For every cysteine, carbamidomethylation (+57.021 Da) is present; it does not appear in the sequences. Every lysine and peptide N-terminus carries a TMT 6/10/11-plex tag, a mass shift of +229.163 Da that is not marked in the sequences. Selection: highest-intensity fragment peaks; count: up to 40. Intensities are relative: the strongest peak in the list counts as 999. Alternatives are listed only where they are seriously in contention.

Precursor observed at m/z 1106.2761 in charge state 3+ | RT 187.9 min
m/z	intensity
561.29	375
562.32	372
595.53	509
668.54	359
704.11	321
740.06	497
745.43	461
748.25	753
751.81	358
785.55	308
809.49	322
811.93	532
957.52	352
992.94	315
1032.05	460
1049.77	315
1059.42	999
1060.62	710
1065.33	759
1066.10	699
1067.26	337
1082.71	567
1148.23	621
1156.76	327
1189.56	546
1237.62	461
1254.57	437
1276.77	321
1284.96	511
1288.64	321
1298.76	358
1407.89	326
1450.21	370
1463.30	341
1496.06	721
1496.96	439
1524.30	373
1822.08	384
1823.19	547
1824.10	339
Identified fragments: 561.29 -> y3, 745.43 -> y5, 957.52 -> y7 or b7-H2O, 1156.76 -> y9, 1189.56 -> b9, 1237.62 -> b21++, 1284.96 -> y10, 1407.89 -> b11, 1496.06 -> y12, 1496.96 -> y12 iso1, 1822.08 -> b15
Putative IDs:
  MLVGMVDTIFADVAQ(deam)PNQAQIVAINAK | 50%
  MLVGMVDTIFADVAQPNQAQIVAINAK as its M+1 isotope | 10%
  MLVGMVDTIFADVAQPN(deam)QAQIVAINAK | 10%
  MLVGMVDTIFADVAQPNQ(deam)AQIVAINAK | 5%
  another sequence or form | 25%

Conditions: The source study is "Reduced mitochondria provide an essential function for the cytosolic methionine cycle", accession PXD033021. Species: Paratrimastix pyriformis. Sample details: material: cells; tmt channels: differential centrifugation subcellular fractions (LOPIT). The protease here was trypsin. MS instrument: Orbitrap Fusion | fragmentation: CID. Fragment masses are of low resolution, good to about 0.5 m/z.